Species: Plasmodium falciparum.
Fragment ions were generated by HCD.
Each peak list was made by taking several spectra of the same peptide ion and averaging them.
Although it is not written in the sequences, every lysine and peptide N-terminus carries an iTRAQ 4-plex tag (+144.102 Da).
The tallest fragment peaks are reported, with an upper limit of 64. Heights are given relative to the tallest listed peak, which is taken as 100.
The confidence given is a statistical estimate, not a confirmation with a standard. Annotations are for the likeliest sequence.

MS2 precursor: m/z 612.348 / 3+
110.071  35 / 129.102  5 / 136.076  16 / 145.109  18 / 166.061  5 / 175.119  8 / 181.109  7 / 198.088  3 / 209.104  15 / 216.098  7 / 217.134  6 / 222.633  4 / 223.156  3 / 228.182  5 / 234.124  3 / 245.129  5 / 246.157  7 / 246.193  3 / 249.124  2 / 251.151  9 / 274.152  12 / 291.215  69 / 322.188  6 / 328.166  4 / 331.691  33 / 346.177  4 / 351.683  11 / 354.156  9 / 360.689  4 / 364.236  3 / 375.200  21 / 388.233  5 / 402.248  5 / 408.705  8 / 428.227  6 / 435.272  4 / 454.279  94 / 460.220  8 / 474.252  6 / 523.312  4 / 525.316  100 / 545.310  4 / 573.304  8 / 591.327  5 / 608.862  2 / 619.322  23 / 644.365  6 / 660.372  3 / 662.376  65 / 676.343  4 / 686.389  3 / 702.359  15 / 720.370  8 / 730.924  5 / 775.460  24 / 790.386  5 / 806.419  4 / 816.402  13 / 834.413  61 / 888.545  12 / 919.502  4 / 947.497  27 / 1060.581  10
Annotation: immonium H at 110.07, immonium Y at 136.08, whole tag at 145.11, HA-CO internal at 181.11, TN-H2O internal at 198.09, HA internal at 209.10, TN internal at 216.10, PF-CO internal at 217.13, IH-CO internal at 223.16, PF internal at 245.13, a1 at 246.16, FT internal at 249.12, IH internal at 251.15, b1 at 274.15, y1 at 291.22, IHA internal at 322.19, TPF-H2O internal at 328.17, y4++ at 331.69, TPF internal at 346.18, LIH internal at 364.24, b2 at 375.20, y5++ at 388.23, LIHA internal at 435.27, y2 at 454.28, PFTN internal at 460.22, y3 at 525.32, PFTNI internal at 573.30, a4 at 591.33, y9++ at 608.86, b4 at 619.32, y4-H2O at 644.37, y4 at 662.38, PFTNIL internal at 686.39, b5-H2O at 702.36, b5 at 720.37, y11++ at 730.92, y5 at 775.46, a6 at 806.42, b6-H2O at 816.40, b6 at 834.41, y6 at 888.55, a7 at 919.50, b7 at 947.50, b8 at 1060.58
Ranked matches:
- ETPFTNILIHAYK, probability 99%
Modifications: only the fixed ones; Theoretical neutral mass: 1834.0233 Da; Backbone bonds with an ion: 11 of 12; Protein: Serine-repeat antigen protein 5 (SERA5, Q9TY95); Species: Plasmodium falciparum